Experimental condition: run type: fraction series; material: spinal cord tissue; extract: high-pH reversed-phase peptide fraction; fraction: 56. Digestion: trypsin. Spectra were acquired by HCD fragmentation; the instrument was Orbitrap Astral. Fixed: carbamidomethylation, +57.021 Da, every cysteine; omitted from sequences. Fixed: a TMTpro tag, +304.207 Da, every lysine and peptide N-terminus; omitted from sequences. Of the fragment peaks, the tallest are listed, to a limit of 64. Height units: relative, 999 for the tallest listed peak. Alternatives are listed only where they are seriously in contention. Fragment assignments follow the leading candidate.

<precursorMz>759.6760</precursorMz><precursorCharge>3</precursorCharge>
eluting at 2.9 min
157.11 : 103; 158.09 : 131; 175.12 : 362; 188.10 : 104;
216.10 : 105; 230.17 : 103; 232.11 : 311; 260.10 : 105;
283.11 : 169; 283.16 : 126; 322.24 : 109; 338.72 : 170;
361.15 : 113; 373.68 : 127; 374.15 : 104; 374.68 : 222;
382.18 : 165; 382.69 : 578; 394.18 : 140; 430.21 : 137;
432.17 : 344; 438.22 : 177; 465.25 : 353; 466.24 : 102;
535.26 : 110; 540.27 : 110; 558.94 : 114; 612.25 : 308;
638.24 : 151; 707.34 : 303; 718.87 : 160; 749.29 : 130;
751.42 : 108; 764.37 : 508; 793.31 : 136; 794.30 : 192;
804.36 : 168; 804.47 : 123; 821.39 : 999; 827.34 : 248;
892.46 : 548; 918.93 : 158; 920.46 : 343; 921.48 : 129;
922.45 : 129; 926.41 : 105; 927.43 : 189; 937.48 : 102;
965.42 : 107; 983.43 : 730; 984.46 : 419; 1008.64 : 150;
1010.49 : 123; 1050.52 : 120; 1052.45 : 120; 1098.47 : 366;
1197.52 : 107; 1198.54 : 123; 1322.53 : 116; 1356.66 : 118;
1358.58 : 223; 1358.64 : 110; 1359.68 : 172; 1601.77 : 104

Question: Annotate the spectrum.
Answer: 175.12 [y(1)], 612.25 [y(4)], 827.34 [y(6)], 926.41 [y(7)], 983.43 [y(8)], 1098.47 [y(9)], 1197.52 [y(10)], 465.25 [b(1)], 707.34 [b(3)], 764.37 [b(4)], 821.39 [b(5)], 920.46 [b(6)], 157.11 [y(1)-H2O], 158.09 [y(1)-NH3], 432.17 [y(3)-NH3], 965.42 [y(8)-H2O], 804.36 [b(5)-NH3], 892.46 [a(6)], 188.10 [internal NT-CO], 216.10 [internal NT], 232.11 [internal VC-CO], 260.10 [internal VC], 374.15 [internal GGVC]

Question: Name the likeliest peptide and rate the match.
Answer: CQNGGVCVDGVNTYNCR
Probability: 0.99